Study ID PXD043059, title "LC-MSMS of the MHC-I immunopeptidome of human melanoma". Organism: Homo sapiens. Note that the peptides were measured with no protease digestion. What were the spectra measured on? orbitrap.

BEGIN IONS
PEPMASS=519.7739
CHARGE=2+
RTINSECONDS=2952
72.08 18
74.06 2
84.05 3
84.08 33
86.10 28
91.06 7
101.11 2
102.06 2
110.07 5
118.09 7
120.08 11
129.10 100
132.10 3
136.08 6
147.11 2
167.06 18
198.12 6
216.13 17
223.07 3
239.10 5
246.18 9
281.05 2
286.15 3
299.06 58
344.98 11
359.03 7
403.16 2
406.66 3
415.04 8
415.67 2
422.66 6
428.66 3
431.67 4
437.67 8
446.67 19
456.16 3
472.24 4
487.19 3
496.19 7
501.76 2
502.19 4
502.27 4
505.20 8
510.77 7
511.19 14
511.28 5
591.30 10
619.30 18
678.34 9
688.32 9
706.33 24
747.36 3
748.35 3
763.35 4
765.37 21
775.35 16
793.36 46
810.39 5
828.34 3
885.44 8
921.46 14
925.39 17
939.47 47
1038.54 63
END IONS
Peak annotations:
ion	m/z
V immonium	72.08
E-H2O immonium	84.05
K-NH3 immonium	84.08
K immonium	101.11
E immonium	102.06
y1	118.09
F immonium	120.08
y2	246.18
b2	286.15
b3	472.24
p-H2O^2+	510.77
a4	591.30
b4	619.30
a5	678.34
b5-H2O	688.32
b5	706.33
a6	765.37
b6-H2O	775.35
b6	793.36
b7	921.46
p	1038.54
Top candidate: REWFSSKV [very high, 99%]
Modifications: none
Elemental formula: C48H71N13O13
Monoisotopic mass: 1037.5294 Da
Error: +3.7 ppm
Bond coverage: 6 of 7
Protein match: Kinesin-like protein KIF13A (KIF13A, Q9H1H9)
Location: 1567-1574
Taxon: Homo sapiens
Observed mass: 1037.533 Da
Order not shown by the fragments: R1-E2